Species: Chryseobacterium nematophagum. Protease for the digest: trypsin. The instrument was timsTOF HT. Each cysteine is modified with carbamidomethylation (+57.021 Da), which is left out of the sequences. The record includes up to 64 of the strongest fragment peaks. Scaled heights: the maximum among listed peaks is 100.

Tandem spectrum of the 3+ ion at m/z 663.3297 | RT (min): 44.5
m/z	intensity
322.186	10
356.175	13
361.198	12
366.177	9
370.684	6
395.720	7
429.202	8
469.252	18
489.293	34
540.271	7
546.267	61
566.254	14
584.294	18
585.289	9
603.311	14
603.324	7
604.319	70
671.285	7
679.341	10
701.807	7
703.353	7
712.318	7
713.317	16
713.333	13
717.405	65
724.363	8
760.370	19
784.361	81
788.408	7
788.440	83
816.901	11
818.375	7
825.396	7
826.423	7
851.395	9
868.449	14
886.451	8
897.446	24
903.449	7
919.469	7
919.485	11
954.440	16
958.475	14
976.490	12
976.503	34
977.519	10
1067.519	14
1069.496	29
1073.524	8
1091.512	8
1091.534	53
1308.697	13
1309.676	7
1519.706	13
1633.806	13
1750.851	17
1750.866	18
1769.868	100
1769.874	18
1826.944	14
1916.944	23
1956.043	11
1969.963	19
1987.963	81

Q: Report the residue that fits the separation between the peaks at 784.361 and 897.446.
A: Gap: 113.085 | Match: leucine or isoleucine (L/I) | Residue mass: 113.084

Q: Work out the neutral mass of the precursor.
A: By the relation M = (m/z − 1.00728) × 3, M is 1986.967 Da.

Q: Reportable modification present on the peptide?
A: Yep: deamidation on N9.

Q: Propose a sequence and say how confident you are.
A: AFHIDEALN(deam)GMAIDKWR
Estimated probability: 99%

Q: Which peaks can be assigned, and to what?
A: 356.175 -> b3, 361.198 -> y2, 366.177 -> HID internal, 469.252 -> b4, 489.293 -> y3, 546.267 -> y9++, 604.319 -> y4, 713.333 -> b6, 717.405 -> y5, 760.370 -> y13++, 784.361 -> b7, 788.440 -> y6, 816.901 -> y14++, 897.446 -> b8, 919.485 -> y7, 976.503 -> y8, 1069.496 -> b10, 1073.524 -> y9-H2O, 1091.534 -> y9, 1519.706 -> y13, 1769.868 -> y15, 1916.944 -> y16, 1987.963 -> prec